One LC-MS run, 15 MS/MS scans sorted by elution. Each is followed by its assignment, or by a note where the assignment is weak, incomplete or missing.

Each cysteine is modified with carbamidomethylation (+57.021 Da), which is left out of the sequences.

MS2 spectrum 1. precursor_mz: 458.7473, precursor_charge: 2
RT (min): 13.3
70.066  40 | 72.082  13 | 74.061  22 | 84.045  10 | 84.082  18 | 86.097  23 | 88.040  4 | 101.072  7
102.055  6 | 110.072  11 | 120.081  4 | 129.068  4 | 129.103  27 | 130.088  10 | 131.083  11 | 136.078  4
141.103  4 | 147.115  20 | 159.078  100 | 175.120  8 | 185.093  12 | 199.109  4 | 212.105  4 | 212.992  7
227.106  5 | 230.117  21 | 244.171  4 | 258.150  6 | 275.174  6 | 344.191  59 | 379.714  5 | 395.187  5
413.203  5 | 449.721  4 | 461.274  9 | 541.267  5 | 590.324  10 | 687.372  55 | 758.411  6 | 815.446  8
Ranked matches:
- TGAPESVQK (0.99)
Molecular formula: C38H65N11O15
Cleavages seen: 7 of 8
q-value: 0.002
Species: Homo sapiens
Assignments: b2 = 159.078, y6++ = 344.191, y6 = 687.372, P immonium = 70.066, y1-H2O = 129.103, a1 = 74.061, b3 = 230.117, y1 = 147.115, K-NH3 immonium = 84.082, V immonium = 72.082, a2 = 131.083, y1-NH3 = 130.088, E-H2O immonium = 84.045, y5 = 590.324, y4 = 461.274, y8 = 815.446, Q immonium = 101.072, y7 = 758.411, y2 = 275.174, E immonium = 102.055, y2-NH3 = 258.150, y7++ = 379.714, internal PE = 227.106, internal PESVQ = 541.267, internal GA = 129.068, b3-H2O = 212.105, internal PE-CO = 199.109

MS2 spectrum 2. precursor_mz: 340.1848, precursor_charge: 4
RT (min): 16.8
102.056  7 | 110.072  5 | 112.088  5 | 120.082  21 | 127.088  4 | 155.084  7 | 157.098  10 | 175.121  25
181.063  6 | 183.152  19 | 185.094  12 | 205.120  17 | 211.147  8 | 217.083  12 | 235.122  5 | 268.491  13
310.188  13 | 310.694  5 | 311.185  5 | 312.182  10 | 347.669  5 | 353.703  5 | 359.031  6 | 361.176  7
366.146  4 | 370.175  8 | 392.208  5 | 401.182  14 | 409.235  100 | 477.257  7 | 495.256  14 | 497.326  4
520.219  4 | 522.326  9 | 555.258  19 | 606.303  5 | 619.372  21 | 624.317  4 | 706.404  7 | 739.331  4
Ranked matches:
- DERPGPSPLPHR (0.99)
Molecular formula: C58H92N20O18
Cleavages seen: 8 of 11
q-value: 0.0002
Species: Homo sapiens
Assignments: y3 = 409.235, y1 = 175.121, y5 = 619.372, internal PL-CO = 183.152, b5 = 555.258, y3++ = 205.120, b3 = 401.182, y5++ = 310.188, y7+++ = 268.491, internal PS = 185.094, a2 = 217.083, y2 = 312.182, internal PS-CO = 157.098, y4 = 522.326, internal PL = 211.147, b7++ = 370.175, b7-H2O++ = 361.176, y6 = 706.404, internal PG = 155.084, E immonium = 102.056, y6++ = 353.703, internal PH = 235.122, R-NH3 immonium = 112.088, H immonium = 110.072, internal RPG = 311.185, y3-NH3 = 392.208, b7 = 739.331, internal PG-CO = 127.088

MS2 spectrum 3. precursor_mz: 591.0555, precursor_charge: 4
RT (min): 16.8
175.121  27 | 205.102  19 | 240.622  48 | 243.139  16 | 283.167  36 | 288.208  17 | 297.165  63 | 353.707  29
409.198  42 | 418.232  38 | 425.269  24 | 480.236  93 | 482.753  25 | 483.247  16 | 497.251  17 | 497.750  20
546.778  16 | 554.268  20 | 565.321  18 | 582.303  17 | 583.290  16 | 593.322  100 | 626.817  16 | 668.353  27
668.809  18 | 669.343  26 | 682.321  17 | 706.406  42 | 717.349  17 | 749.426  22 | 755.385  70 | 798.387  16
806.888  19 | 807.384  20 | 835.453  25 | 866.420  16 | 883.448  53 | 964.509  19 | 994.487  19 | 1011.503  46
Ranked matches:
- RDHALLEEQSK(carb)QQSNEHLR (0.90)
Molecular formula: C96H157N35O35
Cleavages seen: 14 of 18
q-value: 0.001
Species: Homo sapiens
Assignments: b5 = 593.322, b4 = 480.236, y6 = 755.385, b5++ = 297.165, y7 = 883.448, b4++ = 240.622, y8 = 1011.503, b3 = 409.198, b6 = 706.406, b7++ = 418.232, b6++ = 353.707, y5 = 668.353, y1 = 175.121, b8++ = 482.753, b7 = 835.453, y3 = 425.269, y8-NH3++ = 497.750, b3++ = 205.102, b8 = 964.509, y8-NH3 = 994.487, y2 = 288.208, y8-H2O++ = 497.251, y9-NH3++ = 583.290, y7-NH3 = 866.420, b9++ = 546.778, y10-NH3++ = 626.817

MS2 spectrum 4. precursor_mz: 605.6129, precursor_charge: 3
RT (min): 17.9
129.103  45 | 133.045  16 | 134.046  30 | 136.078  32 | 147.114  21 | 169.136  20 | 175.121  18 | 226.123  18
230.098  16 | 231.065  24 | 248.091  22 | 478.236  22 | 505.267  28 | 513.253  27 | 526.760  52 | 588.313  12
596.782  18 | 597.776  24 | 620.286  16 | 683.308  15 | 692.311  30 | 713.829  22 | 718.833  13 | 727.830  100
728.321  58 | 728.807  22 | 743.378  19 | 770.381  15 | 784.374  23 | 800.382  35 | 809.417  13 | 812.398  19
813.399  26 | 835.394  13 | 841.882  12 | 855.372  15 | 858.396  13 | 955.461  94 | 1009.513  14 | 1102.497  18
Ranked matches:
- DKHGSYEDAVHSGALND (0.90)
Molecular formula: C75H111N23O30
Cleavages seen: 7 of 16
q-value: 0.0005
Species: Homo sapiens
Assignments: b14++ = 727.830, Y immonium = 136.078, y1 = 134.046, b13++ = 692.311, y2-NH3 = 231.065, b15++ = 784.374, y2 = 248.091, y8 = 812.398, b2-H2O = 226.123, b10 = 1102.497, b11++ = 620.286, b13-H2O++ = 683.308, y16-NH3++ = 841.882

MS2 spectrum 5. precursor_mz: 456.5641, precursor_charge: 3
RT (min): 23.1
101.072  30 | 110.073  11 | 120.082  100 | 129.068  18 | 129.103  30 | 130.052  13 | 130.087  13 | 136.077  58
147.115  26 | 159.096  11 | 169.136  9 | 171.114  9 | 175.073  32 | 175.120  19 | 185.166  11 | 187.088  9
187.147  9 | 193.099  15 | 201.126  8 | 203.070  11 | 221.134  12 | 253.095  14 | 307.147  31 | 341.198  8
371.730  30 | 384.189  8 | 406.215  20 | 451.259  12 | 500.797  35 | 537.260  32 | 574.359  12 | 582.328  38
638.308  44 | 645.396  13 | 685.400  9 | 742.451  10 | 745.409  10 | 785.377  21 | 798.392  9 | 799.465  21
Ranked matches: unassigned

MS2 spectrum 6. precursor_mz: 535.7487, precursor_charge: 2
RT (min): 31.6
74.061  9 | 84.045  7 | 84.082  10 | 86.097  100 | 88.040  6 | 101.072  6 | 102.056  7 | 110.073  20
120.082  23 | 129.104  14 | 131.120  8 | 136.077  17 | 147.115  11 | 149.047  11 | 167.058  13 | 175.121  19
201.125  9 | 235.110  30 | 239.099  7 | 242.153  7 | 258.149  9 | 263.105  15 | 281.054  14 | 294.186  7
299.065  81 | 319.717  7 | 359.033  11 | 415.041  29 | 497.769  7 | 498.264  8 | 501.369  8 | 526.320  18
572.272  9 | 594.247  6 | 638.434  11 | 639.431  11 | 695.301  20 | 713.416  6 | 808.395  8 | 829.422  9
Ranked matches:
- DFITMQCR (0.75)
- other (0.25)
Assignments: L/I immonium = 86.097, a2 = 235.110, F immonium = 120.082, y5 = 695.301, y1 = 175.121, b2 = 263.105, T immonium = 74.061, y6 = 808.395, Q-NH3 immonium = 84.045, y4 = 594.247, Q immonium = 101.072, a1 = 88.040

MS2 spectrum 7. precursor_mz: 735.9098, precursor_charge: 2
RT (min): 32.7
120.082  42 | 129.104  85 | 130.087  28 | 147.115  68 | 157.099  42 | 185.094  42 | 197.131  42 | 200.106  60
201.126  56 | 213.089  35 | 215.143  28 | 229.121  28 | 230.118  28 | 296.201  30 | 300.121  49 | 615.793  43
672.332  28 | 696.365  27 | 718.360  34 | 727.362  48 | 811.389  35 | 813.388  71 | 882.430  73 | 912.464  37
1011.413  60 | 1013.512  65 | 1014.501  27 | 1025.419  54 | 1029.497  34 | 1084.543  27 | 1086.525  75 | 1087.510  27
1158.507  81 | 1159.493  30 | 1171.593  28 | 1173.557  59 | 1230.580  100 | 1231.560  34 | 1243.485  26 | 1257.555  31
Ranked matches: unknown

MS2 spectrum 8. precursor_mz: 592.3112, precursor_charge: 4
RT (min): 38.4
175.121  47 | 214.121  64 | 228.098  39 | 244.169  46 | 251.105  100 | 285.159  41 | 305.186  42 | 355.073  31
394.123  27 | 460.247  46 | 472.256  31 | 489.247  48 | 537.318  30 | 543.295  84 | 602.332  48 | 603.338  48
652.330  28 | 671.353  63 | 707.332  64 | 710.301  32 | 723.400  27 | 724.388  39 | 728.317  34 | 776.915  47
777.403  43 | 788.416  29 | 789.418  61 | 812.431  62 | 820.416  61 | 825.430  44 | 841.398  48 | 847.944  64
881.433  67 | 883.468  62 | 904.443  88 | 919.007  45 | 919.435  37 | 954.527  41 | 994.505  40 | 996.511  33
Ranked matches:
- SSAAAAAAAAAGQIHHVTQN(deam)GGLYK (0.55)
- other (0.45)
Assignments: y8 = 881.433, y16++ = 847.944, y15++ = 812.431, y17++ = 883.468, y14++ = 776.915, b3-H2O = 228.098, y5 = 537.318, y6 = 652.330

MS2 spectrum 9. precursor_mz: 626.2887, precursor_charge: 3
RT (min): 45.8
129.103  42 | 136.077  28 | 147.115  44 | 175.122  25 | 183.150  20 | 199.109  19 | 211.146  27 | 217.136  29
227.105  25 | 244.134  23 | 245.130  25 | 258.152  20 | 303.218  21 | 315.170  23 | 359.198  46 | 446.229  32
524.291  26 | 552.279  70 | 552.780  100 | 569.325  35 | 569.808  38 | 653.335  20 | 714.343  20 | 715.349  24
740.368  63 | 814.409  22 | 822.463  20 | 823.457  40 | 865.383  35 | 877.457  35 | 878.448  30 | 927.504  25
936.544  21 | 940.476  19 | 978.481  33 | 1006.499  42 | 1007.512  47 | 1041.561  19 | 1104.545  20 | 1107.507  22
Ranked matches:
- TSQSGDEMTSLSEYVSR (0.90)
Molecular formula: C75H121N21O33S
Cleavages seen: 4 of 16
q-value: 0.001
Species: Homo sapiens
Assignments: y6 = 740.368, Y immonium = 136.077, y4 = 524.291, y2-NH3 = 245.130, y1 = 175.122, y5 = 653.335

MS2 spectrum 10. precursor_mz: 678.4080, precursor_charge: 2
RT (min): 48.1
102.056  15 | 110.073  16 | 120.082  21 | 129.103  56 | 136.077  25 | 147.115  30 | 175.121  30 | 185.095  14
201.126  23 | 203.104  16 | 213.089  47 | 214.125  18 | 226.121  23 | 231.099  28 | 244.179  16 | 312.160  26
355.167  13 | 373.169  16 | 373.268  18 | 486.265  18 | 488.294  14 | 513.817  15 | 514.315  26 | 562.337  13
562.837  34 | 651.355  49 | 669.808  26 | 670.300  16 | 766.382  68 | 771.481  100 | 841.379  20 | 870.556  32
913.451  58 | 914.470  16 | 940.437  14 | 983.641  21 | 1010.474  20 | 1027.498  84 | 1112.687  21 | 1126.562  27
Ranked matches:
- DKEIVPVLVSTR (0.90)
Molecular formula: C60H106N16O19
Cleavages seen: 5 of 11
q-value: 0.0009
Species: Homo sapiens
Assignments: y7 = 771.481, y8 = 870.556, y1 = 175.121, b2-H2O = 226.121, y10 = 1112.687, y9 = 983.641, b4 = 486.265, E immonium = 102.056, b3-H2O = 355.167

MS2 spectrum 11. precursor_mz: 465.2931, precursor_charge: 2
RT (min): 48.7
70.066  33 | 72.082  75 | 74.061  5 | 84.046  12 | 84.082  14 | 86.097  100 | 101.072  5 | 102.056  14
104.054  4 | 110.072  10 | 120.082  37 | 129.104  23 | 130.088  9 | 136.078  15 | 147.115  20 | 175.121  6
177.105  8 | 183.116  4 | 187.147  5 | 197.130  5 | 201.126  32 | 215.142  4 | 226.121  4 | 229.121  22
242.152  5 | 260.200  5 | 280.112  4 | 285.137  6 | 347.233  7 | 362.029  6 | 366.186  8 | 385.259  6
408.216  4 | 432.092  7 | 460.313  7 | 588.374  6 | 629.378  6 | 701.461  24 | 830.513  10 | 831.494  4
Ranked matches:
- VELQISLK (0.99)
Molecular formula: C42H76N10O13
Cleavages seen: 7 of 7
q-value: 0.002
Species: Homo sapiens
Assignments: L/I immonium = 86.097, V immonium = 72.082, a2 = 201.126, y6 = 701.461, y1-H2O = 129.104, b2 = 229.121, y1 = 147.115, K-NH3 immonium = 84.082, E immonium = 102.056, E-H2O immonium = 84.046, y7 = 830.513, y1-NH3 = 130.088, y4 = 460.313, y3 = 347.233, y5 = 588.374, Q immonium = 101.072, internal LQ = 242.152, y2 = 260.200

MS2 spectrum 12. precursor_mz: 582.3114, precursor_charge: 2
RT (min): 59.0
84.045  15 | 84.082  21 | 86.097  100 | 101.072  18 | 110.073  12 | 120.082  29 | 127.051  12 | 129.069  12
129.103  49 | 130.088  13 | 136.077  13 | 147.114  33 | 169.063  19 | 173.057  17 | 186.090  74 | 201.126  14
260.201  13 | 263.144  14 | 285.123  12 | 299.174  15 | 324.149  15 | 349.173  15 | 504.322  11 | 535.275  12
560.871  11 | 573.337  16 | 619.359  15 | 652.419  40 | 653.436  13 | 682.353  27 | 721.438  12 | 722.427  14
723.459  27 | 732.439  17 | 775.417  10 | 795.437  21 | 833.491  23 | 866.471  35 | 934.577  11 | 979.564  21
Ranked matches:
- GDGTTLDIMLK (0.99)
Molecular formula: C49H86N12O18S
Cleavages seen: 7 of 10
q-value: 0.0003
Species: Homo sapiens
Assignments: L/I immonium = 86.097, y1-H2O = 129.103, y1 = 147.114, y7 = 833.491, K-NH3 immonium = 84.082, y6 = 732.439, b2 = 173.057, y5 = 619.359, y1-NH3 = 130.088, y2 = 260.201, y4 = 504.322

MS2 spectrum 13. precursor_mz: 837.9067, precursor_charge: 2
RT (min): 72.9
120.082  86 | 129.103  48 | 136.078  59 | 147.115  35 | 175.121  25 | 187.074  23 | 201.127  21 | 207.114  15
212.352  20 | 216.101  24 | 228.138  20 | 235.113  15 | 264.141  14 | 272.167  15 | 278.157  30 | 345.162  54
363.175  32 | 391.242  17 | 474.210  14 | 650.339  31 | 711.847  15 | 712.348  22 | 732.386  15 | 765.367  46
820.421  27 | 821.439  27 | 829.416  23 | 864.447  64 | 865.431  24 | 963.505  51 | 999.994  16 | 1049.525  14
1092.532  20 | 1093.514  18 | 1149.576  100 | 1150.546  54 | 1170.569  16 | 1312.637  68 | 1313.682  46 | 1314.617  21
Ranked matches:
- FSQYGEVVDCVIMK (0.99)
Molecular formula: C74H115N17O23S2
Cleavages seen: 11 of 13
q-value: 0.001
Species: Homo sapiens
Assignments: y10 = 1149.576, F immonium = 120.082, y11 = 1312.637, y7 = 864.447, Y immonium = 136.078, b3-H2O = 345.162, y8 = 963.505, y1-H2O = 129.103, y6 = 765.367, y1 = 147.115, b3 = 363.175, y5 = 650.339, y2 = 278.157, internal SQ = 216.101, internal GE = 187.074, y12-NH3++ = 712.348, y9 = 1092.532, y3 = 391.242, a2 = 207.114, y12-H2O++ = 711.847, b2 = 235.113

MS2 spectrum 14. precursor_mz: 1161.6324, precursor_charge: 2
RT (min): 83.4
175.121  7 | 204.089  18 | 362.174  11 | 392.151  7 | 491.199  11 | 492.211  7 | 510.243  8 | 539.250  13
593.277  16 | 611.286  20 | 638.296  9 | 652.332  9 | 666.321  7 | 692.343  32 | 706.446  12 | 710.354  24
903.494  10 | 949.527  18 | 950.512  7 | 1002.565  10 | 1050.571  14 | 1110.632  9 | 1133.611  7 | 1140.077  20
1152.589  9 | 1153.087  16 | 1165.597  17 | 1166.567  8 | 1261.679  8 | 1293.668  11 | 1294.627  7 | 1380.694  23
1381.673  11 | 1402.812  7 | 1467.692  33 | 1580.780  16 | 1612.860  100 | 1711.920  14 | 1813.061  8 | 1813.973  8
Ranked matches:
- DGVTHTVPIYEGYALPHAILR (0.90)
Molecular formula: C107H164N28O30
Cleavages seen: 6 of 20
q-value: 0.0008
Assignments: b7-H2O = 692.343, b7 = 710.354, b6 = 611.286, prec-NH3++ = 1153.087, b6-H2O = 593.277, y6 = 706.446, y10 = 1110.632, b5 = 510.243, y1 = 175.121

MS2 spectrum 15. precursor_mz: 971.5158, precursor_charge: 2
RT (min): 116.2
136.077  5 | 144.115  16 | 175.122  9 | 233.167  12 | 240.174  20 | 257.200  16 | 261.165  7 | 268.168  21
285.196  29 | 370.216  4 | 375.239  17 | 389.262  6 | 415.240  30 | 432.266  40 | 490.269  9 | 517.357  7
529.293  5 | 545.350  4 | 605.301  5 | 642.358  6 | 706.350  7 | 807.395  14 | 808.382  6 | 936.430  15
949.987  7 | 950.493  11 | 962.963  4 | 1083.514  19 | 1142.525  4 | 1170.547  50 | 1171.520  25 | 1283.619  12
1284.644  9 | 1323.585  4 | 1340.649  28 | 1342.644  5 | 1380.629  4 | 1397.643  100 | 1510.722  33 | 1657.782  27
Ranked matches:
- K(carb)LFIGGLSFETTDDSLR (0.85)
- (carb)-KLFIGGLSFETTDDSLR (0.05)
Too few site-determining ions to place the modification firmly.
Molecular formula: C86H136N22O29
Cleavages seen: 14 of 16
Species: Homo sapiens
Assignments, taking the likeliest candidate: y13 = 1397.643, y10 = 1170.547, b3 = 432.266, y14 = 1510.722, b3-NH3 = 415.240, b2 = 285.196, y12 = 1340.649, y15 = 1657.782, b2-NH3 = 268.168, y9 = 1083.514, y3 = 375.239, a1 = 144.115, a2 = 257.200, y8 = 936.430, y7 = 807.395, y11 = 1283.619, internal LF-CO = 233.167, y4 = 490.269, y1 = 175.122, internal LF = 261.165, a4 = 517.357, y6 = 706.350, b6-NH3 = 642.358, y5 = 605.301, y13-NH3 = 1380.629, b4 = 545.350

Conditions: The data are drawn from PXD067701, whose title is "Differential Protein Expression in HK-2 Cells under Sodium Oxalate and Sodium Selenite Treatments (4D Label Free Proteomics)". Origin (species): Homo sapiens. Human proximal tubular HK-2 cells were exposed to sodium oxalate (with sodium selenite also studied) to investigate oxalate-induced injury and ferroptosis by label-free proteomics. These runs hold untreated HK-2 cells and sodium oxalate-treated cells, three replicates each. Sample conditions: strain: HK-2; material: cells. The proteins were cleaved with trypsin. Spectra were acquired by HCD fragmentation; the instrument was Q Exactive.